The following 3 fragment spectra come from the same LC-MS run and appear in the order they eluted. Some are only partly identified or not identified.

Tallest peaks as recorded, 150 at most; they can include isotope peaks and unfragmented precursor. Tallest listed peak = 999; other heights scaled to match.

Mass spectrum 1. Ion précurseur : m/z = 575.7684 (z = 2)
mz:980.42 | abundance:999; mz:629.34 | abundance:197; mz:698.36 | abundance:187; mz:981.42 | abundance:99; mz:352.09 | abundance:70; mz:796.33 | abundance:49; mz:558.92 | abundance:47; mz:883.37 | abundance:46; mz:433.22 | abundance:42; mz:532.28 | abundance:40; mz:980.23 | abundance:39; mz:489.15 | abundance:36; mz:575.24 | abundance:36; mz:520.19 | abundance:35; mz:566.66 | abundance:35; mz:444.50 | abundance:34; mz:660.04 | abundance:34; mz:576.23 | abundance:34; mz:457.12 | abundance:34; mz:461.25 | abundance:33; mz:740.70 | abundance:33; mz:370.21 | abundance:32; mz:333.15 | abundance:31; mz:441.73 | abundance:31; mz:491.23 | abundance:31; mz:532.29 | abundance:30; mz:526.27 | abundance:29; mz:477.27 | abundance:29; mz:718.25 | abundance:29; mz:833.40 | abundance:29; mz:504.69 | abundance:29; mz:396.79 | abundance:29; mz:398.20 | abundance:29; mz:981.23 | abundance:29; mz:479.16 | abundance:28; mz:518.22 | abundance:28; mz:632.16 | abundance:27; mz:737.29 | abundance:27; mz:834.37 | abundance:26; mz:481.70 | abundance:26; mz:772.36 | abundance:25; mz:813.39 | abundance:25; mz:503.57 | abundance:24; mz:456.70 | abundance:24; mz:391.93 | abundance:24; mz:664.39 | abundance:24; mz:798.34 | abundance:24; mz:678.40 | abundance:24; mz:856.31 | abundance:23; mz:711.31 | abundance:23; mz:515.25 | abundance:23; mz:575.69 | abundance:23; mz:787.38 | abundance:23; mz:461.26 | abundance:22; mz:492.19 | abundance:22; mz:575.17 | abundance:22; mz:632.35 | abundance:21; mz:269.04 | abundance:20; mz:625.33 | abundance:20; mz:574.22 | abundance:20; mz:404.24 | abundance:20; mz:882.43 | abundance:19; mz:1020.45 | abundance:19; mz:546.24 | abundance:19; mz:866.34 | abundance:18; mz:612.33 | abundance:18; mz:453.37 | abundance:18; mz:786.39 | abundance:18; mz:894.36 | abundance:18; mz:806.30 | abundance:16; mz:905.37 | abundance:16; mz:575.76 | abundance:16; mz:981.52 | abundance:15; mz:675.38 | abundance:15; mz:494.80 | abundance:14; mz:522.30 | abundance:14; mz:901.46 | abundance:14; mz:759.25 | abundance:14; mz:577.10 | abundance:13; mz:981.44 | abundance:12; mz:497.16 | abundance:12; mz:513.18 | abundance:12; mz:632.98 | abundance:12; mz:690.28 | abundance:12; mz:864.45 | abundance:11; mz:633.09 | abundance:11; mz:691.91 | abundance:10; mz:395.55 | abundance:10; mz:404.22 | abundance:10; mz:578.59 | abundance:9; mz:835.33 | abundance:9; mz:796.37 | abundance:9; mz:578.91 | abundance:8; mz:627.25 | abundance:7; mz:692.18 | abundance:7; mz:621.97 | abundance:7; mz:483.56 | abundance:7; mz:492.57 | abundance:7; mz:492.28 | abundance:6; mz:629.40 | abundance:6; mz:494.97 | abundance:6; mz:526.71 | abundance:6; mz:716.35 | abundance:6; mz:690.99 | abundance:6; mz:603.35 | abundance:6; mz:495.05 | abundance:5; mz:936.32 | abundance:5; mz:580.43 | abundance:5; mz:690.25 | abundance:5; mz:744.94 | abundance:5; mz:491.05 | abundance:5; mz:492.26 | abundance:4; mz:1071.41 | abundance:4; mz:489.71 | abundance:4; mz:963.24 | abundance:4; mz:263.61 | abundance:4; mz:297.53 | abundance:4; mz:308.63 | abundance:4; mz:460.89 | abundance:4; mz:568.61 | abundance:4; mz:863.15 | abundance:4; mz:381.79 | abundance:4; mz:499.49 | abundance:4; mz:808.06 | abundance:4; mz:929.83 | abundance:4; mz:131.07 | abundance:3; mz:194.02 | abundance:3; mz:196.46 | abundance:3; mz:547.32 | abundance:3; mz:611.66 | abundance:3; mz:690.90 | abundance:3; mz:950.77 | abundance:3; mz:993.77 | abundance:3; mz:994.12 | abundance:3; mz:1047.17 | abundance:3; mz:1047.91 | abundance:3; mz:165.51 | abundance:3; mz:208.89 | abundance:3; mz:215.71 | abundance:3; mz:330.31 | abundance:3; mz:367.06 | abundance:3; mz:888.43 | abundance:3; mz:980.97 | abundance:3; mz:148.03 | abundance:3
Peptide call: AVPSS(ph)PAGSAAR (99%)
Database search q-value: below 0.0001
Organism: Homo sapiens
What each peak is: {"404.22": "y4+", "461.25": "y5+", "532.28": "y6+", "629.34": "y7+", "796.33": "y8+", "883.37": "y9+", "980.42": "y10+", "690.28": "b7+", "905.37": "b10+", "515.25": "y6-NH3+", "698.36": "y8-H3PO4+", "866.34": "y9-NH3+", "882.43": "y10-H3PO4+", "441.73": "y10-H3PO4++", "481.70": "y10-H2O++", "981.52": "y11-H3PO4+", "352.09": "int. PSS(ph)", "981.42": "y10+ iso1"}

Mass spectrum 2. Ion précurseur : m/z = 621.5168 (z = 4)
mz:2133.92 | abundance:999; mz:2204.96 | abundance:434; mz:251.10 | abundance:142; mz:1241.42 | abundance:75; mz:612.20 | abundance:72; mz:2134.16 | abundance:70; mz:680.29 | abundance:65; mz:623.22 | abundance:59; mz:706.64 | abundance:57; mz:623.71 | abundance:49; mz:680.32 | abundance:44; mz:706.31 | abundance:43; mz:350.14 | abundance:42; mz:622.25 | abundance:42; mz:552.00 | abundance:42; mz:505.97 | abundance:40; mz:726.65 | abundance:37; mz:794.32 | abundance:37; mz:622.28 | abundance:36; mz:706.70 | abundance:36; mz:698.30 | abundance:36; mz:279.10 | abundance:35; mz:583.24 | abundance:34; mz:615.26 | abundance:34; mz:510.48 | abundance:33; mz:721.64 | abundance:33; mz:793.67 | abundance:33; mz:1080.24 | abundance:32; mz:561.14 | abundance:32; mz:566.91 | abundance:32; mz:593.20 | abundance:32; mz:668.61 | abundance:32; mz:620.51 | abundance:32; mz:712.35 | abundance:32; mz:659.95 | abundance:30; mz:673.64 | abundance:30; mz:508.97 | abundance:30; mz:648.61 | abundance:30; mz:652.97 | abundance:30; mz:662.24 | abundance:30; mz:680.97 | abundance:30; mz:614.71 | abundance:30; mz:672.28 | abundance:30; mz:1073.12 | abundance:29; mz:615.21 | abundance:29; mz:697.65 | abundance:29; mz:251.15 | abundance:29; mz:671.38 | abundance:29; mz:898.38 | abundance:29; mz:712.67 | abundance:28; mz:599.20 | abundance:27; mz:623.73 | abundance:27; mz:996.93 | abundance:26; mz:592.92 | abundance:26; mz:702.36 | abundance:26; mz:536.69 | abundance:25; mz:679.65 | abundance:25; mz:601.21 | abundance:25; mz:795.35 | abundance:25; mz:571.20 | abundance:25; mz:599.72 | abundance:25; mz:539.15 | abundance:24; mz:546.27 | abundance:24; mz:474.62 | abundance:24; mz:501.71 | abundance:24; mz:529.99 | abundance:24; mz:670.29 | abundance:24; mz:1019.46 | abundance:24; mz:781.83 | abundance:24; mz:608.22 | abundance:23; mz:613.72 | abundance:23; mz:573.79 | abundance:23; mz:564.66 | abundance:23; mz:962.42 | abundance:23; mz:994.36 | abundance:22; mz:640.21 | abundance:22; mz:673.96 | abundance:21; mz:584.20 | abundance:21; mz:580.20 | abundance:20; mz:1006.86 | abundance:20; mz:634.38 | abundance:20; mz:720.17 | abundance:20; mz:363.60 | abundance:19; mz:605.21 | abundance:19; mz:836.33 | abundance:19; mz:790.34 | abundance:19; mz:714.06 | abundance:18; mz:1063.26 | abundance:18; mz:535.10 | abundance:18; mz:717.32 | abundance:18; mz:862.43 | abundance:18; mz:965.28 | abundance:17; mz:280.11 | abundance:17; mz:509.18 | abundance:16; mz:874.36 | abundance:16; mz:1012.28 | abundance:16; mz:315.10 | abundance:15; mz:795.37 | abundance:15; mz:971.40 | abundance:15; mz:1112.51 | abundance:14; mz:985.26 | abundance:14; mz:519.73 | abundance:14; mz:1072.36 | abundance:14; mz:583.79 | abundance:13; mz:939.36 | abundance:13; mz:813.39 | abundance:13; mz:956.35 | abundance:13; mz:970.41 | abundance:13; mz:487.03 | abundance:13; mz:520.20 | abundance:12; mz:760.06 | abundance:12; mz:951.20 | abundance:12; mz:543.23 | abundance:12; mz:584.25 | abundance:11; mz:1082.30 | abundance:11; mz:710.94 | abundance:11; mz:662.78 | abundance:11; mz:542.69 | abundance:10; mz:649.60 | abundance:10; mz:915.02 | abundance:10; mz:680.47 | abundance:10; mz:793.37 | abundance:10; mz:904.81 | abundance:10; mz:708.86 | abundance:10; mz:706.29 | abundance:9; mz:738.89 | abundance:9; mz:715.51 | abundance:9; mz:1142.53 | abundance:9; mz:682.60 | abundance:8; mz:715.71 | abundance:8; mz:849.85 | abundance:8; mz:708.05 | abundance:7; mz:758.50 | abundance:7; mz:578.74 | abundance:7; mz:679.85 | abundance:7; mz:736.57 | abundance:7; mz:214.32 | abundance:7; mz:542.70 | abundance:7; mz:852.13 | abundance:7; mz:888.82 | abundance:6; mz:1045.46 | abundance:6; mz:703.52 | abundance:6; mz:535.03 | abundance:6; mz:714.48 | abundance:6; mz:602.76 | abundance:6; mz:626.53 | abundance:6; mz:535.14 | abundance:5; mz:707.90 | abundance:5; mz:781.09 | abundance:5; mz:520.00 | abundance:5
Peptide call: DYAPPPRDYTYRDY(ph)GHSSSR (25%); alternatively DYAPPPRDY(ph)TYRDYGHSSSR (15%); alternatively DYAPPPRDYTY(ph)RDYGHSSSR (10%)
Too few site-determining ions to place the modification firmly.
What each peak is for the first candidate: {"970.41": "y15++", "2133.92": "y17+", "2204.96": "y18+", "279.10": "b2+", "350.14": "b3+", "251.10": "a2+"}

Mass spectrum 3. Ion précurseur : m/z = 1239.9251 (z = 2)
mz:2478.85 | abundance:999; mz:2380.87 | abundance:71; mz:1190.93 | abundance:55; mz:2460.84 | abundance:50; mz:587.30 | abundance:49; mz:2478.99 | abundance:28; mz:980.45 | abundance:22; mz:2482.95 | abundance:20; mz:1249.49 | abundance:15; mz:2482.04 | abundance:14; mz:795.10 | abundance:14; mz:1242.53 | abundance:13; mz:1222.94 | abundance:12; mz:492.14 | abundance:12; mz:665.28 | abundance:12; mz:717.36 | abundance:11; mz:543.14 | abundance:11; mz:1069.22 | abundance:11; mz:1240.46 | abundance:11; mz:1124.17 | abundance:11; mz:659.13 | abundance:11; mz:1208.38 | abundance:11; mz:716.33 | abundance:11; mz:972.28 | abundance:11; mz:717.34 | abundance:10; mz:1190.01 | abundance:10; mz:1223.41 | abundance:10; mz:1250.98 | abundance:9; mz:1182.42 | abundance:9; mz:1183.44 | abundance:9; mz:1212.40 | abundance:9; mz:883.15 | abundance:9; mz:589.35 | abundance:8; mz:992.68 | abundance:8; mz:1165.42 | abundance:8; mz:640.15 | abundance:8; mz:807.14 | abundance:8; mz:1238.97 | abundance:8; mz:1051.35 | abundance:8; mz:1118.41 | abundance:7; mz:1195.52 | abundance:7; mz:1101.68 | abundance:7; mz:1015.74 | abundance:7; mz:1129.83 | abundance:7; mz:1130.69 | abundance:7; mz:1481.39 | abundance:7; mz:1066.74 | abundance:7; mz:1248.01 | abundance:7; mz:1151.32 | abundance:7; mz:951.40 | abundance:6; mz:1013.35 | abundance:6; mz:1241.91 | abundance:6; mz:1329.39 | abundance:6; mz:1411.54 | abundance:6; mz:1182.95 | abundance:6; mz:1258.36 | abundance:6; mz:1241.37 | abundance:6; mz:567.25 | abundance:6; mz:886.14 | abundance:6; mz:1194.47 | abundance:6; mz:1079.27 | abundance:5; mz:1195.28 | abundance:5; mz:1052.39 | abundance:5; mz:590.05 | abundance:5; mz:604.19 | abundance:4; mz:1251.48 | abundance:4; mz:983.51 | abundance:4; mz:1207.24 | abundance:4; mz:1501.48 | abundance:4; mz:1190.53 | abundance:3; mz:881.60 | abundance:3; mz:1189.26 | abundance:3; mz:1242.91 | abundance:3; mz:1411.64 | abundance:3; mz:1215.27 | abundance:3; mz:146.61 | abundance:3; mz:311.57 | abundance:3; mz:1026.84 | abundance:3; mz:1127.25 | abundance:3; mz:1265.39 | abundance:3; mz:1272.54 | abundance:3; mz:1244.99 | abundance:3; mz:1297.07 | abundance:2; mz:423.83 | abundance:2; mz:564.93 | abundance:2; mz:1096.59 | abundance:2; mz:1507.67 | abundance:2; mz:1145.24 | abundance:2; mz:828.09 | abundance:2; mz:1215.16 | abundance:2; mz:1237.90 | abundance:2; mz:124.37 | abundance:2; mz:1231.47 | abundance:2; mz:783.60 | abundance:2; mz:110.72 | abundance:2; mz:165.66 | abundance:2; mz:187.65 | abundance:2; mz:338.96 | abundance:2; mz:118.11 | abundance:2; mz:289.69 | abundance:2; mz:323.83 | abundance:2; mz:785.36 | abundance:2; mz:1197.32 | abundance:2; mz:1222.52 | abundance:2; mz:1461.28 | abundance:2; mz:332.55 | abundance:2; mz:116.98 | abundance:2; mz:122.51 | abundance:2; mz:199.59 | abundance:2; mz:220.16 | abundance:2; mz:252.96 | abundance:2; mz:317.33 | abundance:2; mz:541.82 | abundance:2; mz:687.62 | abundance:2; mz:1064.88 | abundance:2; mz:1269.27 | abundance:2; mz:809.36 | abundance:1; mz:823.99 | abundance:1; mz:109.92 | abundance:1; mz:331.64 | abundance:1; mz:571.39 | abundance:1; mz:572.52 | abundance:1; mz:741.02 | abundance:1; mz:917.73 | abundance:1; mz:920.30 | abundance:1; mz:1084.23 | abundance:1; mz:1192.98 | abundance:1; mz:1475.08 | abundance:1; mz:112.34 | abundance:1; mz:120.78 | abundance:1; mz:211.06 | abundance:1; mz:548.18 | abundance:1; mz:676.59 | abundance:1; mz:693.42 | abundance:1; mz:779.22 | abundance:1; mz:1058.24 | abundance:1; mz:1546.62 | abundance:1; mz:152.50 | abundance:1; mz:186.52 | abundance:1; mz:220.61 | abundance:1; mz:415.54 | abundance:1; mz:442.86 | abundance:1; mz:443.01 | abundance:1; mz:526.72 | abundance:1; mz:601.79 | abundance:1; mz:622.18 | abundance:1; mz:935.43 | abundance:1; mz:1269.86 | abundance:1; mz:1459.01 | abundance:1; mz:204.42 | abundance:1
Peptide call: EDSC(cam)S(ph)GS(ph)DAGSAAGSTYEPSPMR (35%); alternatively EDSC(cam)S(ph)GSDAGSAAGS(ph)TYEPSPMR (25%); alternatively EDSC(cam)S(ph)GSDAGS(ph)AAGSTYEPSPMR (10%); alternatively EDSC(cam)SGS(ph)DAGSAAGS(ph)TYEPSPMR (5%)
Too few site-determining ions to place the modification firmly.
What each peak is for the first candidate: {"587.30": "y5+", "980.45": "y8+", "492.14": "b4+", "659.13": "b5+", "883.15": "b7+", "1069.22": "b9+", "1481.39": "b15-H2O+", "1190.93": "parent-H3PO4++", "2478.85": "parent+"}

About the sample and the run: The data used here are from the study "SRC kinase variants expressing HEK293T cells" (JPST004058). Source species: Homo sapiens. The sample: strain: HEK293T; material: cell lysate; extract: TiO2 phosphopeptide enrichment. Enzyme: trypsin.